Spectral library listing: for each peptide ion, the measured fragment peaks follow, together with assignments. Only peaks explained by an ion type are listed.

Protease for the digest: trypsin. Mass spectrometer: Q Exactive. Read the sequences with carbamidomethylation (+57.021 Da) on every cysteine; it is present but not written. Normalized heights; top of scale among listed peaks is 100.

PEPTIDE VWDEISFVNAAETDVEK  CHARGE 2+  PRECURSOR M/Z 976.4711
120.081 17 imm(F)
147.113 14 y1
159.092 68 imm(W)
201.087 12 int(AE)
207.114 12 int(SF-CO)
217.082 14 int(TD)
235.108 16 int(SF)
245.078 58 int(DE)
257.125 12 int(NAA)
258.163 72 a2
276.156 26 y2
285.156 15 int(VNA)
286.156 99 b2
302.113 62 int(WD)
358.162 36 int(DEI)
375.225 30 y3
401.183 100 b3
431.156 67 int(WDE)
445.197 16 int(DEIS)
490.252 35 y4
502.230 30 a4
530.226 49 b4
591.300 66 y5
720.345 44 y6
791.379 43 y7
862.419 33 y8
1075.528 52 y10
1222.597 35 y11
1309.629 95 y12
Estimated probability: 99%

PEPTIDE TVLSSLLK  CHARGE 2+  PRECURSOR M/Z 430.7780
130.087 7 y1-NH3
147.113 10 y1
173.129 100 a2
183.113 3 b2-H2O
201.124 15 b2
242.187 2 y2-H2O
260.198 13 y2
270.145 24 int(LSS-H2O)
288.157 12 int(LSS)
314.207 1 b3
373.244 4 a4
383.231 8 b4-H2O
401.241 6 b4
460.315 3 y4
547.348 8 y5
660.431 23 y6
Estimated probability: 99%

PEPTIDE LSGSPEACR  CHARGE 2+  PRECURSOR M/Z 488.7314
145.060 8 int(SG)
173.129 35 a2
175.119 12 y1
201.123 18 b2
240.135 17 b3-H2O
406.188 35 y3
535.224 10 y4
632.280 100 y5
719.320 14 y6
776.331 65 y7
863.373 65 y8
Estimated probability: 99%